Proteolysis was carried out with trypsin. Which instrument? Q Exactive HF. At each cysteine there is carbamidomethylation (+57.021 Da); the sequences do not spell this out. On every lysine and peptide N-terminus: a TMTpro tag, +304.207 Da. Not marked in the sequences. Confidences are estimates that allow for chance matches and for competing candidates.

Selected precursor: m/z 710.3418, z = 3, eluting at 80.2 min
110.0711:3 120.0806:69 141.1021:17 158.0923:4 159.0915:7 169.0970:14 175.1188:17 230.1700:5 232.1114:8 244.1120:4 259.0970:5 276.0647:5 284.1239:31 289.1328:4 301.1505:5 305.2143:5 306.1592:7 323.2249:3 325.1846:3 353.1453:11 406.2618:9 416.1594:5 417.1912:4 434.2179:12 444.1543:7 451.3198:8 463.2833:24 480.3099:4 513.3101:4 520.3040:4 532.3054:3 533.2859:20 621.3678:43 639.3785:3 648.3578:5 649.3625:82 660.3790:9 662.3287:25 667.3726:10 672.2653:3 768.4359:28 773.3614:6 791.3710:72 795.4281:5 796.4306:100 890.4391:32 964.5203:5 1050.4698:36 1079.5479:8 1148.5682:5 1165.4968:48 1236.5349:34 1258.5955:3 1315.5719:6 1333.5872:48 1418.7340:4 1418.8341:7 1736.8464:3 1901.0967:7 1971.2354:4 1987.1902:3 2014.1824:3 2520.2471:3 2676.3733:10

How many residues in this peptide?
Its length is 15 residues.

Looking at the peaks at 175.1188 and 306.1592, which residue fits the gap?
Taking the difference yields 131.0404, in agreement with methionine (M), residue mass 131.0405.

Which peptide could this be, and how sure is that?
TGWFPADCVEEVQMR (firm, 99%)

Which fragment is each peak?
120.08 (imm(F)), 141.10 (internal PA-CO), 158.09 (y1-NH3), 159.09 (imm(W)), 169.10 (internal PA), 175.12 (y1), 276.06 (internal DC), 284.12 (internal PAD), 289.13 (y2-NH3), 305.21 (cleaved tag), 306.16 (y2), 406.26 (b1), 417.19 (y3-NH3), 434.22 (y3), 444.15 (internal PADC), 463.28 (b2), 533.29 (y4), 621.37 (a3), 649.36 (b3), 662.33 (y5), 672.27 (internal PADCVE), 768.44 (a4), 773.36 (y6-H2O), 791.37 (y6), 796.43 (b4), 890.44 (y7), 964.52 (b6), 1050.47 (y8), 1079.55 (b7), 1165.50 (y9), 1236.53 (y10), 1315.57 (y11-H2O), 1333.59 (y11)

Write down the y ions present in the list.
y1, y2, y3, y4, y5, y6, y7, y8, y9, y10 and y11.

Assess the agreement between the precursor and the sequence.
The m/z calculates to 710.3420, so the error is -0.3 ppm.

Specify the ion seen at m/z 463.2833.
Ion: b2. m/z: 463.2833. Corresponds to the first 2 residues (TG), charge 1+.

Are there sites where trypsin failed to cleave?
No missed sites.